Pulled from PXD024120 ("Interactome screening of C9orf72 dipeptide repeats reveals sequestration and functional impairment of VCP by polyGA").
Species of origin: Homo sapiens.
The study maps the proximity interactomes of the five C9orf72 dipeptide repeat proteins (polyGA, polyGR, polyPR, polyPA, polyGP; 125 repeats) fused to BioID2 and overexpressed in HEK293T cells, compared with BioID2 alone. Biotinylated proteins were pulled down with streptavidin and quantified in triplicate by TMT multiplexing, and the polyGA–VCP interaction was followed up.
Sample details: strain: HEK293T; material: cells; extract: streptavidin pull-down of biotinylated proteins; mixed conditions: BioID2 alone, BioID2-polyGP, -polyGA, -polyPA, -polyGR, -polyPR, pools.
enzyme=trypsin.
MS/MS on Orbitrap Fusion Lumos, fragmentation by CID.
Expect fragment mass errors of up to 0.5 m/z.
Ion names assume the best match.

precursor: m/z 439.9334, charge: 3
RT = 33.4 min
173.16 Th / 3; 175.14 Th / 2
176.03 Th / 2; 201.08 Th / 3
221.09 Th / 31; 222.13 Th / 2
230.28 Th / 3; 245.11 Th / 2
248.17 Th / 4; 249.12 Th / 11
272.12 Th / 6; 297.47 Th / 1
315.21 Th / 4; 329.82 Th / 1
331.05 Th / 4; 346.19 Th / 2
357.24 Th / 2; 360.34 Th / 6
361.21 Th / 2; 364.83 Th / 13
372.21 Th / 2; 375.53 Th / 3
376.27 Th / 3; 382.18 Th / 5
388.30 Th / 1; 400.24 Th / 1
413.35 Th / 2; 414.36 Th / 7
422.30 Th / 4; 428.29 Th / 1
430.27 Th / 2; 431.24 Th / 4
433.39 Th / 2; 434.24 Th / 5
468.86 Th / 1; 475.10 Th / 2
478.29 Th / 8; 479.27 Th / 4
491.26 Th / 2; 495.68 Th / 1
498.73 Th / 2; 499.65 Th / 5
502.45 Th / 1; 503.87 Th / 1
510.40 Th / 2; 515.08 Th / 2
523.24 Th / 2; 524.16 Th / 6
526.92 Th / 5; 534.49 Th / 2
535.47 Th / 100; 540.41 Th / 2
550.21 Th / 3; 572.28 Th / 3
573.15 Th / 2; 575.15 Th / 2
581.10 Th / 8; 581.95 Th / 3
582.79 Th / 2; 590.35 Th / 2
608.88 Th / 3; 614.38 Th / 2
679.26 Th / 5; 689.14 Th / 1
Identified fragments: y2 272.12 | y4++ 364.83 | y5++ 414.36 | y6++ 478.29 | y7++ 535.47 | y8++ 608.88 | b2 249.12 | b5 590.35 | a2 221.09
Candidate sequences:
- TFNQVVK(tmt)PR	0.99
PTMs: a TMT 6/10/11-plex tag on K7 | Elemental formula: C57[13C]4H101N16[15N]O15 | Calculated monoisotopic mass: 1316.7768 Da | Mass error: +1.2 ppm | Matched intensity: 54% | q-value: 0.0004 | Source protein: G-patch domain and KOW motifs-containing protein (GPKOW, Q92917) | Organism: Homo sapiens | Measured neutral mass: 1316.778 Da